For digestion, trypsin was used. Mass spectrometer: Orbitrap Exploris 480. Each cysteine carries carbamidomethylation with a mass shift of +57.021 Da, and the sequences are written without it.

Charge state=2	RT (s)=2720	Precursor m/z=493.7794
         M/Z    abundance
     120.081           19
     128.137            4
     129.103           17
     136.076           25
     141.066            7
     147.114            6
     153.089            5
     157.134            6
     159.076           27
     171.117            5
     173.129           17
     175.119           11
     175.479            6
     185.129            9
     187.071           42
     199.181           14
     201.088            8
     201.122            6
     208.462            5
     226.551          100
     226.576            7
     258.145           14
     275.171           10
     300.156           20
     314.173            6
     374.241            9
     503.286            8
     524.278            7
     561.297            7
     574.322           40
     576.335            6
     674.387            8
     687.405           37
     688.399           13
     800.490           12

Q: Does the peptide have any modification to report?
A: The answer is no.

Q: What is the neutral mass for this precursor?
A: Applying (m/z − 1.00728) × 2 yields 985.544 Da.

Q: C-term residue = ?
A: Lysine, K.

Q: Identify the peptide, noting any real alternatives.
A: DALLAEVQK [0.99]

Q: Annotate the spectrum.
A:
187.071 → b2
574.322 → y5
687.405 → y6
159.076 → a2
300.156 → b3
129.103 → y1-H2O
258.145 → y2-NH3
800.490 → y7
275.171 → y2
374.241 → y3
185.129 → AL internal
503.286 → y4
201.088 → AE internal
314.173 → LAE internal
157.134 → AL-CO internal
147.114 → y1

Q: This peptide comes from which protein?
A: Enoyl reductase (ER) domain-containing protein (FOMPIDRAFT_1023738, S8FFX6, Fomitopsis schrenkii), residues 218 to 226 (not unique: other genes encoding it, 1).

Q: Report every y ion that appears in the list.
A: y1, y2, y3, y4, y5, y6 and y7.

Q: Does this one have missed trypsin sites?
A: It has none.

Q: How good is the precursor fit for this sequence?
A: Using the theoretical m/z of 493.7795, one obtains an error of -0.2 ppm.